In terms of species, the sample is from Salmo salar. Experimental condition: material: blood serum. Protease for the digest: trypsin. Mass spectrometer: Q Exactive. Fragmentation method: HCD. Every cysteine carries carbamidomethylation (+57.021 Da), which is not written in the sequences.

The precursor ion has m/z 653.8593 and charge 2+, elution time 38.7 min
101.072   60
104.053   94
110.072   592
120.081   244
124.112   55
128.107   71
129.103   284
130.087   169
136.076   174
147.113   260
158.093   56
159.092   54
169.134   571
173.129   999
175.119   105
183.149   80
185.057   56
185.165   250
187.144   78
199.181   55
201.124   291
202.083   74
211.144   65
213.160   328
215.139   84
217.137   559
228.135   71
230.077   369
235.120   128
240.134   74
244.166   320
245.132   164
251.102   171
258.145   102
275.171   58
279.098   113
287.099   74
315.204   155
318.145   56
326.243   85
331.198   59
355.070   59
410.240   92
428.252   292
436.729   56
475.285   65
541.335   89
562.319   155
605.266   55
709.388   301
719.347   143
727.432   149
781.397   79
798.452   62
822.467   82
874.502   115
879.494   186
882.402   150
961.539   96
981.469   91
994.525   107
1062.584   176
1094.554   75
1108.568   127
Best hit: IMTSFSVLPSPK
Posterior probability: 0.99
PTMs: none; Formula: C60H99N13O17S; Mass error: +2.9 ppm; Matched intensity: 30%; Bonds covered: 9 of 11; Species: Salmo salar; Measured neutral mass: 1305.704 Da; Residues the ladder does not order: I1-M2, S6-V7
Matched peaks:
  104.053 Imm-M
  120.081 Imm-F
  129.103 y1-H2O
  130.087 y1-NH3
  147.113 y1
  217.137 a2
  244.166 y2
  245.132 b2
  331.198 y3
  410.240 y4-H2O
  428.252 y4
  541.335 y5
  727.432 y7
  874.502 y8
  961.539 y9
  1062.584 y10
Another precursor seems to contribute: SLNDGLFSSLQK [z=2] - b2 201.124, y2 275.171, y4 475.285, y5 562.319, y6 709.388, y7 822.467, y8 879.494, y9 994.525, y10 1108.568